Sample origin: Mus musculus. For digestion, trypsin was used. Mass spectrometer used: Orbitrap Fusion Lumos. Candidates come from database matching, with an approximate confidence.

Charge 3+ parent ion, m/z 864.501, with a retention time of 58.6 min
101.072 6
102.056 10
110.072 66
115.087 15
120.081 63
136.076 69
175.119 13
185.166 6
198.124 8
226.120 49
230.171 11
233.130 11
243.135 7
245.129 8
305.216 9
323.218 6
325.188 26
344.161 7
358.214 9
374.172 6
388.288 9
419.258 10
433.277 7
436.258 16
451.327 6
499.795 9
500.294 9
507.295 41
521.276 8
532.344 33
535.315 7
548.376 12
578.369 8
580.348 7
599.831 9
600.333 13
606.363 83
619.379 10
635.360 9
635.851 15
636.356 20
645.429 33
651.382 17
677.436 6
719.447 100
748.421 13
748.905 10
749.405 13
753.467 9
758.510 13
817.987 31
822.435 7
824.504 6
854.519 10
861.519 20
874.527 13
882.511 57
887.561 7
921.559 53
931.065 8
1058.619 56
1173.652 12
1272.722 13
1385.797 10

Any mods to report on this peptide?
Yes. To report: a TMTpro tag on the N-terminus.

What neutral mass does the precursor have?
2590.481 Da, the result of (m/z minus 1.00728) times 3.

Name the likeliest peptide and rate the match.
[TMTpro]-MAVLYPQVIVDHPFLYLIR, probability 0.99

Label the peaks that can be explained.
| m/z | ion |
|---|---|
| 175.12 | y1 |
| 677.44 | y5 |
| 824.50 | y6 |
| 921.56 | y7 |
| 1058.62 | y8 |
| 1173.65 | y9 |
| 1272.72 | y10 |
| 1385.80 | y11 |
| 436.26 | b1 |
| 507.30 | b2 |
| 606.36 | b3 |
| 719.45 | b4 |
| 882.51 | b5 |
| 578.37 | a3 |
| 854.52 | a5 |
| 198.12 | int(PQ-CO) |
| 226.12 | int(PQ) |
| 245.13 | int(PF) |
| 325.19 | int(PQV) |
| 358.21 | int(PFL) |
| 521.28 | int(PFLY) |
| 101.07 | imm. Q |
| 110.07 | imm. H |
| 120.08 | imm. F |
| 136.08 | imm. Y |
| 305.22 | intact tag |

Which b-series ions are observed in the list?
b1, b2, b3, b4 and b5.